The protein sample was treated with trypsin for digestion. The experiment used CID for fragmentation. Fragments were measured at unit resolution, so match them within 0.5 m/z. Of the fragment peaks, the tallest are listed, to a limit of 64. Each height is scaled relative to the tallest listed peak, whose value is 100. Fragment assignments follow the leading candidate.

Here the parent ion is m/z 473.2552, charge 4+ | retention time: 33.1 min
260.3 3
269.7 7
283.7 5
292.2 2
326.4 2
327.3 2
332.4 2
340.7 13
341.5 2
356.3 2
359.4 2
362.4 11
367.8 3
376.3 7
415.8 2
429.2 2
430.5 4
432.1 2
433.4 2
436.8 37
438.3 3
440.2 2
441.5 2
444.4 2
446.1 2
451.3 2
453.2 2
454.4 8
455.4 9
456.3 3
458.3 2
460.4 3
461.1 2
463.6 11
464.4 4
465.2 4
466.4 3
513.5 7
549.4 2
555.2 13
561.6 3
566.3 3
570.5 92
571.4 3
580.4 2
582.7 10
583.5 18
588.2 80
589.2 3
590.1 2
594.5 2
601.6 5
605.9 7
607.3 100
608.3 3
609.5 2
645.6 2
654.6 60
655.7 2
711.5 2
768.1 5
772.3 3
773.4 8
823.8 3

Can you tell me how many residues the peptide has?
The peptide has 17 residues.

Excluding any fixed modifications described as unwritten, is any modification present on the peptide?
The answer is no.

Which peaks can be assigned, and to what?
513.5 [y8^2], 570.5 [y9^2 +N], 605.9 [y10^2 +A], 654.6 [y11^2 +P], 436.8 [y11^3], 768.1 [y13^2 +IN], 555.2 [y14^3 +K], 588.2 [y15^3 +V], 607.3 [y16^3 +G], 583.5 [b6], 340.7 [b7^2 +P], 376.3 [b8^2 +A], 451.3 [b5-H2O], 566.3 [b6-NH3]

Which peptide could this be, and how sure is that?
AGVKINPANYSEKELEK
Match confidence: very strong, 99%